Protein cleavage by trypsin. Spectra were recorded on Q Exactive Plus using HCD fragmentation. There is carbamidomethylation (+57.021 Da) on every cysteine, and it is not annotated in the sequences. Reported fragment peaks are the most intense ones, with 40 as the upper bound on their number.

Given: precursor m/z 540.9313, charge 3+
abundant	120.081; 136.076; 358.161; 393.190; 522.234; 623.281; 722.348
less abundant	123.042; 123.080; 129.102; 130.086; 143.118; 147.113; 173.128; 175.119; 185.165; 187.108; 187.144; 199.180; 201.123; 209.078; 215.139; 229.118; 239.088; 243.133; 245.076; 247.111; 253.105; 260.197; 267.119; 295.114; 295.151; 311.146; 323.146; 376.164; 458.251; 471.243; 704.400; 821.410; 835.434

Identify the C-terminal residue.
That is arginine (R).

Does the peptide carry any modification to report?
Negative.

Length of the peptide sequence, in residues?
Residues: 14.

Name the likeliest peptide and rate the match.
1) LEDLLDEAVTESMR - secure

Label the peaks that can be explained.
173.128 -> int VT-CO | 175.119 -> y1 | 201.123 -> int VT | 215.139 -> a2 | 229.118 -> int DL | 243.133 -> b2 | 245.076 -> int ED | 253.105 -> y4-NH3^2 | 358.161 -> b3 | 376.164 -> y3-NH3 | 393.190 -> y3 | 471.243 -> b4 | 522.234 -> y4 | 623.281 -> y5 | 722.348 -> y6

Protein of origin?
arginine--tRNA ligase (GL50803_0010521, A8B9N2, Giardia intestinalis), residues 425 to 438.

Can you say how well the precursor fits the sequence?
The m/z should be 540.9310 in theory, so the error is +0.5 ppm.

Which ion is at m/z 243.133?
The ion b2 accounts for m/z 243.133: the first 2 residues (LE), charge 1+.

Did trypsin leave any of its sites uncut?
Missed sites: 0.